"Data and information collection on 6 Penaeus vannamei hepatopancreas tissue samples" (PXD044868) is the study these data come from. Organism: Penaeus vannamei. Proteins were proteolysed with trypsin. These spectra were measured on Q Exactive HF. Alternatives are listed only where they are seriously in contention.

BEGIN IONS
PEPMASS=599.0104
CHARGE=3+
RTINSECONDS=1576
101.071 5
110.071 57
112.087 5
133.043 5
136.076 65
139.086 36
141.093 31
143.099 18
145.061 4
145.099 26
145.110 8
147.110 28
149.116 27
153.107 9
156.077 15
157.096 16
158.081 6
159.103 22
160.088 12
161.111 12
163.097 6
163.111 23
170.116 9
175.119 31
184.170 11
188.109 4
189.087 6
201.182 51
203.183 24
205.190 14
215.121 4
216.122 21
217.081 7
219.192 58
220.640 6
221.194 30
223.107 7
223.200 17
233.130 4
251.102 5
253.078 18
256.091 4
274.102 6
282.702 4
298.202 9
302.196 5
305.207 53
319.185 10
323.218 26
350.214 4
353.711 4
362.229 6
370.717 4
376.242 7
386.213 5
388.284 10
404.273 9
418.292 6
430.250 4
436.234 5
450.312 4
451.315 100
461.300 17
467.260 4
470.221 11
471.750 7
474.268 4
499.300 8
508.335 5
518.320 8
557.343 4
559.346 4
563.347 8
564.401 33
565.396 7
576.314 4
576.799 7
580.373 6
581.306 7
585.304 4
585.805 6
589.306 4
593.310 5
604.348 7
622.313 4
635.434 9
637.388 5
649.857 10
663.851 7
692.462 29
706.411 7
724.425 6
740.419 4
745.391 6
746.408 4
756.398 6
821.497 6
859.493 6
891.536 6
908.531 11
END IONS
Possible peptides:
1. FK[iTRAQ8plex]GSYSEGAIK[iTRAQ8plex], confident, 99%
Molecular formula: C68[13C]14H131N19[15N]2O23; Calculated mass: 1794.0137 Da; Precursor error: -2.4 ppm; Matched intensity: 23%; Cleavages seen: 9 of 10; Protein's organism: Penaeus vannamei; Neutral mass: 1794.009 Da
Fragment annotation: 136.076 [Imm-Y]; 256.091 [int SEG-H2O]; 274.102 [int SEG]; 282.702 [y2²⁺]; 353.711 [b4-H2O²⁺]; 451.315 [y1]; 563.347 [b2-NH3]; 564.401 [y2]; 580.373 [b2]; 635.434 [y3]; 637.388 [b3]; 663.851 [b10-H2O²⁺]; 692.462 [y4]; 706.411 [b4-H2O]; 724.425 [b4]; 740.419 [int K[iTRAQ8plex]GSY]; 821.497 [y5]; 908.531 [y6]